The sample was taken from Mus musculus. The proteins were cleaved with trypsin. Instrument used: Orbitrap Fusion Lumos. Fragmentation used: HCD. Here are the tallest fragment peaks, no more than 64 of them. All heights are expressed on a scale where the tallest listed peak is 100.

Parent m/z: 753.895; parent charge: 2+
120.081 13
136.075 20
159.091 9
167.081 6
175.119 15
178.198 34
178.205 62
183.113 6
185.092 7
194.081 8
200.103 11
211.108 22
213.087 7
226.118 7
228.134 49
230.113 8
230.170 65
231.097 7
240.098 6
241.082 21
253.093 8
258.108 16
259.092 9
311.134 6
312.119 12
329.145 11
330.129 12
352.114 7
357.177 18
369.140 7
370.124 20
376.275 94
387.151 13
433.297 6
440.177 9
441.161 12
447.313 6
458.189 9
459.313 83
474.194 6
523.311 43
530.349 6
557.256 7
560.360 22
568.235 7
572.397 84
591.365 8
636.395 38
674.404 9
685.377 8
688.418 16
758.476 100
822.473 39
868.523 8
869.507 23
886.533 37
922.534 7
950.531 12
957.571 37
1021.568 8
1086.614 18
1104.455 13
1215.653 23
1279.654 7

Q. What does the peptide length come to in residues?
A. It contains 10 residues.

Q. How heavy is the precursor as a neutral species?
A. 1505.775 Da [(m/z − 1.00728) × 2].

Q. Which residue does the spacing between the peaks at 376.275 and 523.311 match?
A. The observed gap, 147.036, agrees with the residue mass of methionine (M) with oxidation, 147.035.

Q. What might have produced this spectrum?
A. VQEEAQWLM[Oxidation]K[TMT6plex] (near certain)

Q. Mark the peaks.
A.
159.091,imm(W)
211.108,b(2)-NH3
228.134,b(2)
230.170,intact tag
311.134,int(EAQ-H2O)
312.119,int(EEA-H2O)
329.145,int(EAQ)
330.129,int(EEA)
357.177,b(3)
369.140,int(QEE-H2O)
376.275,y(1)
387.151,int(QEE)
458.189,int(QEEA)
459.313,y(2)-CH4SO
523.311,y(2)
557.256,b(5)
572.397,y(3)-CH4SO
636.395,y(3)
758.476,y(4)-CH4SO
822.473,y(4)
886.533,y(5)-CH4SO
950.531,y(5)
957.571,y(6)-CH4SO
1021.568,y(6)
1086.614,y(7)-CH4SO
1215.653,y(8)-CH4SO
1279.654,y(8)

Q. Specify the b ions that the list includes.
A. b2, b3 and b5.

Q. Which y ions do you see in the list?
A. y1, y2, y3, y4, y5, y6 and y8.